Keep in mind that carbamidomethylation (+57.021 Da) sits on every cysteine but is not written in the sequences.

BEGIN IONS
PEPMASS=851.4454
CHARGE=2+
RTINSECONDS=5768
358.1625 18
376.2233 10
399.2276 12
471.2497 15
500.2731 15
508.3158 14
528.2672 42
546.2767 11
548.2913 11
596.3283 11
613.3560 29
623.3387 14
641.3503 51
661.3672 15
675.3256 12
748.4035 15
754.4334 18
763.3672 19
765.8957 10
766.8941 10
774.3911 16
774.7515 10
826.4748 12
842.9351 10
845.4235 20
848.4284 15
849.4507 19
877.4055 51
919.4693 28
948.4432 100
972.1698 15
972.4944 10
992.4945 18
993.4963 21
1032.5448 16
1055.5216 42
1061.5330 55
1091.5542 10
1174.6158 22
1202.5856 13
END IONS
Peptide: GLLDELLANCDDLLK
Confidence in the match: good, 90%
Modified residues: only the fixed ones; Formula: C73H124N18O26S; Precursor error: +6.3 ppm; Bond coverage: 6 of 14; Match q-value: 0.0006; Measured neutral mass: 1700.876 Da
Peak identities:
- 948.44: y8
- 1061.53: y9
- 641.35: b6
- 877.41: y7
- 528.27: b5
- 613.36: a6
- 1174.62: y10
- 763.37: y6
- 358.16: LDE internal
- 754.43: b7
- 500.27: a5
- 623.34: b6-H2O
- 399.23: b4
- 842.94: precursor-NH3++

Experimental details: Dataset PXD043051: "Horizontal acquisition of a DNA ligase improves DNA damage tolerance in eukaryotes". The biological source of the sample is Adineta vaga. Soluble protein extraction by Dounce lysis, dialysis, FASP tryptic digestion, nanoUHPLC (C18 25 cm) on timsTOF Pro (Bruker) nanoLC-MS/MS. Experimental condition: material: whole animal soluble protein extract. Protein cleavage by trypsin. Note that the instrument was timsTOF Pro.